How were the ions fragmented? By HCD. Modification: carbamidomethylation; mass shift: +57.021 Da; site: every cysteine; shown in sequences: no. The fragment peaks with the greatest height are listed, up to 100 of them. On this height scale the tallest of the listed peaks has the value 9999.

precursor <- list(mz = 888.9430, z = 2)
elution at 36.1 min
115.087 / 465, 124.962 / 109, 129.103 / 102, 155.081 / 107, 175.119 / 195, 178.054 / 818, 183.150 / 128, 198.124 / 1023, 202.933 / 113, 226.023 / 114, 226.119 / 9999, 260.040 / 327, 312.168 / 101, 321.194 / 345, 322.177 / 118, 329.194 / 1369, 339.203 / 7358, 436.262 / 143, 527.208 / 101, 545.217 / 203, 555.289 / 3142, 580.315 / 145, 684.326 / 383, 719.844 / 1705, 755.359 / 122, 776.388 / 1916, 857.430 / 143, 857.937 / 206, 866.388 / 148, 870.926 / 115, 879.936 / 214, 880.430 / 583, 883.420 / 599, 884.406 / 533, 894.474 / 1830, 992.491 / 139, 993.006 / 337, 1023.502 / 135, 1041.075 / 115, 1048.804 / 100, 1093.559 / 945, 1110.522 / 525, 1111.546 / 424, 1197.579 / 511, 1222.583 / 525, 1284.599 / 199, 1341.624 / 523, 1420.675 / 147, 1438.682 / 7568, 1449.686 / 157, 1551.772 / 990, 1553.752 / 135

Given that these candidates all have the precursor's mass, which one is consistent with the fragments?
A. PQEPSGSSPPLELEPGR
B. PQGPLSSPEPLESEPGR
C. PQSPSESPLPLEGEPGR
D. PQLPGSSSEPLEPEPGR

The answer is D.

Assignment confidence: 99%
Peaks accounted for: b2 (226.119) | y14 (1438.682) | b3 (339.203) | y5 (555.289) | y15++ (776.388) | y8 (894.474) | y14++ (719.844) | y3 (329.194) | a2 (198.124) | y15 (1551.772) | b11 (1093.559) | b9 (883.420) | precursor-NH3++ (880.430) | b12 (1222.583) | y10 (1110.522) | y13 (1341.624) | y11 (1197.579) | y6 (684.326) | b3-H2O (321.194) | precursor-H2O++ (879.936) | internal PGSSSE (545.217) | y12 (1284.599) | y1 (175.119) | b9-NH3 (866.388) | y14-H2O (1420.675) | b6 (580.315) | b4 (436.262) | y9 (1023.502) | b3-NH3 (322.177) | internal PG (155.081) | y3-NH3 (312.168)